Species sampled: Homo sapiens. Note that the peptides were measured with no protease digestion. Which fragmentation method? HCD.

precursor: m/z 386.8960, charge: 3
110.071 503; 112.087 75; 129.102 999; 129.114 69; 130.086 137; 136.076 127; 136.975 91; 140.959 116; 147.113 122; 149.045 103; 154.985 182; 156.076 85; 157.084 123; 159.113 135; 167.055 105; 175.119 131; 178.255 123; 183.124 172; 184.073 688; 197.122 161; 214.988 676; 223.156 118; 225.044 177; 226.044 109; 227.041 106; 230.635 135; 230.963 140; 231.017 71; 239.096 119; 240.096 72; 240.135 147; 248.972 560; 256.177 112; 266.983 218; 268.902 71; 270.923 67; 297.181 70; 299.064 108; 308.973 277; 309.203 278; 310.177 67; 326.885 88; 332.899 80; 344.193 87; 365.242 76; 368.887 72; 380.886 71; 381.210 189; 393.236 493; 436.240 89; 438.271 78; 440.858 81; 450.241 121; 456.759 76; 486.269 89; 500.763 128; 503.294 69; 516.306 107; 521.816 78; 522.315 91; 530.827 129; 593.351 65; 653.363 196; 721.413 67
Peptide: RVHLSQKYK
Conf.: 0.99
Modified residues: none
Monoisotopic mass: 1157.6669 Da
Error: -0.7 ppm
Explained intensity: 33%
Protein: Matrin-3 (MATR3, P43243)
Organism: Homo sapiens
Observed mass: 1157.666 Da
Order not fixed by the main ion series: R1-V2
Peak annotations:
110.071 503 <imm(H)>; 112.087 75 <imm(R-17)>; 129.102 999 <y1-18>; 129.114 69 <a1>; 130.086 137 <y1-17>; 136.076 127 <imm(Y)>; 136.975 91 <unassigned>; 140.959 116 <unassigned>; 147.113 122 <y1>; 149.045 103 <unassigned>; 154.985 182 <unassigned>; 156.076 85 <unassigned>; 157.084 123 <unassigned>; 159.113 135 <unassigned>; 167.055 105 <unassigned>; 175.119 131 <unassigned>; 178.255 123 <unassigned>; 183.124 172 <unassigned>; 184.073 688 <unassigned>; 197.122 161 <b3^2>; 214.988 676 <unassigned>; 223.156 118 <unassigned>; 225.044 177 <unassigned>; 226.044 109 <unassigned>; 227.041 106 <unassigned>; 230.635 135 <unassigned>; 230.963 140 <unassigned>; 231.017 71 <unassigned>; 239.096 119 <unassigned>; 240.096 72 <unassigned>; 240.135 147 <unassigned>; 248.972 560 <unassigned>; 256.177 112 <b2>; 266.983 218 <unassigned>; 268.902 71 <unassigned>; 270.923 67 <unassigned>; 297.181 70 <b5^2>; 299.064 108 <unassigned>; 308.973 277 <unassigned>; 309.203 278 <unassigned>; 310.177 67 <y2>; 326.885 88 <unassigned>; 332.899 80 <unassigned>; 344.193 87 <int(SQK)>; 365.242 76 <a3>; 368.887 72 <unassigned>; 380.886 71 <unassigned>; 381.210 189 <unassigned>; 393.236 493 <b3>; 436.240 89 <unassigned>; 438.271 78 <y3>; 440.858 81 <unassigned>; 450.241 121 <unassigned>; 456.759 76 <unassigned>; 486.269 89 <unassigned>; 500.763 128 <unassigned>; 503.294 69 <unassigned>; 516.306 107 <unassigned>; 521.816 78 <unassigned>; 522.315 91 <unassigned>; 530.827 129 <unassigned>; 593.351 65 <b5>; 653.363 196 <y5>; 721.413 67 <b6>